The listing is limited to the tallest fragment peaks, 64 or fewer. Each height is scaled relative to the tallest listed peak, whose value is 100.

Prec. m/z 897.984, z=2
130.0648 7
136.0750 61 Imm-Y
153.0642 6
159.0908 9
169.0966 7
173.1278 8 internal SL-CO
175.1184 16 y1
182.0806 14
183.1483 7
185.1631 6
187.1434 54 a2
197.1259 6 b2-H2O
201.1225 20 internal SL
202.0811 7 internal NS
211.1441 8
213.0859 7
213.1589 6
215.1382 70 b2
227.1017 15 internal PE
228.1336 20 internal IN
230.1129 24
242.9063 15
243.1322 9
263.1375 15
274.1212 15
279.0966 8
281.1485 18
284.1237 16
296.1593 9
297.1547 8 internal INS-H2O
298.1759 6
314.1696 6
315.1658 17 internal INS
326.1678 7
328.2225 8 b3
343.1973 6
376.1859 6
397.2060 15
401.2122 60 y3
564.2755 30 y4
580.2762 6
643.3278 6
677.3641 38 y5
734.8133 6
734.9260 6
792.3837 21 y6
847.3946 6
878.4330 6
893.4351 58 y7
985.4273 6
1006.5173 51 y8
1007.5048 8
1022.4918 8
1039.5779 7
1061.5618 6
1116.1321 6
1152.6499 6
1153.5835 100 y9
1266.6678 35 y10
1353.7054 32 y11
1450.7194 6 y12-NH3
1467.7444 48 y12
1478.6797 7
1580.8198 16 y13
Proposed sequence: TLINSLFLTDLYPER (0.99)
Mods: none | Molecular formula: C83H131N19O25 | Calculated monoisotopic mass: 1793.9564 Da | Intensity explained: 70% | Backbone bonds with an ion: 12 of 14 | Taxon: Homo sapiens | Order not fixed by the main ion series: T1-L2, P13-E14

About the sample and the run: Derived from Homo sapiens. Dissociation method: HCD.